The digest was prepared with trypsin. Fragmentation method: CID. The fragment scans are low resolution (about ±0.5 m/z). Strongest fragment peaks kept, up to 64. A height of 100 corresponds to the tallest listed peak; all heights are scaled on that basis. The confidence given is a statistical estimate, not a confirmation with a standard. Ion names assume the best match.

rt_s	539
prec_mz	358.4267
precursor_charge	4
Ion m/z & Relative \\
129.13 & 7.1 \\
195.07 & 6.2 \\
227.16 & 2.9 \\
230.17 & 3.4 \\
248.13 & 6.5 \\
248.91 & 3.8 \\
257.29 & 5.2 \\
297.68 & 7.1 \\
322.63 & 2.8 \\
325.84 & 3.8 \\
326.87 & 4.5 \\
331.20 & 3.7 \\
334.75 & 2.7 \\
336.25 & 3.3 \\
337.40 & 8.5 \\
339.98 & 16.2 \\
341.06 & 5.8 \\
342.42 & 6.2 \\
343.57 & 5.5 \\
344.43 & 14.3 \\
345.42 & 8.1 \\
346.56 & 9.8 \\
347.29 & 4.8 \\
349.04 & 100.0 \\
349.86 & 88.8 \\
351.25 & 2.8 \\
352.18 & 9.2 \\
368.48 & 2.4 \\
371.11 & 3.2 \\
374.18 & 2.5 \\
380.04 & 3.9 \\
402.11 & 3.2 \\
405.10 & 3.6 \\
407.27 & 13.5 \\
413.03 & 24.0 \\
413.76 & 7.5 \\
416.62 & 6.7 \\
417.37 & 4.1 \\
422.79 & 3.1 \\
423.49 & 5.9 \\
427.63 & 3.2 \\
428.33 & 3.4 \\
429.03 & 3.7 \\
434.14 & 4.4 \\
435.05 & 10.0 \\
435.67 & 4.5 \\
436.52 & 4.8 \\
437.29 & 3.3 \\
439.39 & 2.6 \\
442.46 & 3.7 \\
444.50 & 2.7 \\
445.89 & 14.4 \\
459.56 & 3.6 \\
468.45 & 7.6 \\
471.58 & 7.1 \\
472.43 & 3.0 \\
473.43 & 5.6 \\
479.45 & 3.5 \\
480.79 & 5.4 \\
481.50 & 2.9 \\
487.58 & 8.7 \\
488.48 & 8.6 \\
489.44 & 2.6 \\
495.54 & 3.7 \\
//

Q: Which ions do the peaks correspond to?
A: y2 (248.13) | y3 (349.04) | y7++ (445.89) | y10+++ (413.03) | b2 (195.07) | b6++ (339.98)

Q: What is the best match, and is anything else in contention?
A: GHC(cam)SVHEKFTTK
Match probability: 98%

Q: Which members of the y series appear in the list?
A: y2, y3, y7 and y10.

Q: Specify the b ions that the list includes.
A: b2 and b6.